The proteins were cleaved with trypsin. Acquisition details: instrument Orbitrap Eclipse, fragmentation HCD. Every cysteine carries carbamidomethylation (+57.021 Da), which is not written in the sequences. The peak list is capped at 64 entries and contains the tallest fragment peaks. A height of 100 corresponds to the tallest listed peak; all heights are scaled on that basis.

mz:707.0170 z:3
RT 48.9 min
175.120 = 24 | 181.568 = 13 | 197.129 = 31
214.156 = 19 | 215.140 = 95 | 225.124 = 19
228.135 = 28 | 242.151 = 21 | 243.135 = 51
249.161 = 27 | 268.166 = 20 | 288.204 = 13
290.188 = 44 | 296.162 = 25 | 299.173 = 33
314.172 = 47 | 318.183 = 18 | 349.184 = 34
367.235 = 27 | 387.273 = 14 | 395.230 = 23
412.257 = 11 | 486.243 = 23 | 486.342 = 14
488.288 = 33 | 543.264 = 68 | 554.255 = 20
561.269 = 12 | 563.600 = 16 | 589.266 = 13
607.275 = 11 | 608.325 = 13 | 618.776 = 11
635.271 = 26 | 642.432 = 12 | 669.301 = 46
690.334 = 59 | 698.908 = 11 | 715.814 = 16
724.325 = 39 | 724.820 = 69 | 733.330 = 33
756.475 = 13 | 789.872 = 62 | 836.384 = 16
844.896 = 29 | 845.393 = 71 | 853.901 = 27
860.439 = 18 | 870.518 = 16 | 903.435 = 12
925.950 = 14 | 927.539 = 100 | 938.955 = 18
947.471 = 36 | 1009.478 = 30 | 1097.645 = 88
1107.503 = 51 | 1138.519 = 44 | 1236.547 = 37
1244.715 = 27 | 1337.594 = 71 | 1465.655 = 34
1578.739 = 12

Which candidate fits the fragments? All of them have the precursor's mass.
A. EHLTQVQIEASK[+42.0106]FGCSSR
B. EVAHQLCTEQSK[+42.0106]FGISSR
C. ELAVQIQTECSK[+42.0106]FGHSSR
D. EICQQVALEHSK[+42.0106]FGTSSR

ELAVQIQTECSK[+42.0106]FGHSSR, choice C. Ion types: b and y; matched: 2 for A, 2 for B, 22 for C and 4 for D.

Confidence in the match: 0.99
Annotation: {"175.120": "y1", "214.156": "int. QI-28", "215.140": "a2", "225.124": "b2-18", "228.135": "int. VQ", "242.151": "int. QI", "243.135": "b2", "290.188": "int. K[+42.0106]F-28", "296.162": "b3-18", "299.173": "int. AVQ", "314.172": "b3", "318.183": "int. K[+42.0106]F", "349.184": "y3", "395.230": "b4-18", "412.257": "int. LAVQ", "486.243": "y4", "543.264": "y5", "554.255": "y9^2", "618.776": "y10^2", "669.301": "y11^2", "690.334": "y6", "724.325": "y12-18^2", "724.820": "y12-17^2", "733.330": "y12^2", "789.872": "y13^2", "844.896": "y14-18^2", "845.393": "y14-17^2", "853.901": "y14^2", "860.439": "y7", "903.435": "y15^2", "938.955": "y16^2", "947.471": "y8", "1107.503": "y9", "1236.547": "y10", "1337.594": "y11", "1465.655": "y12", "1578.739": "y13"}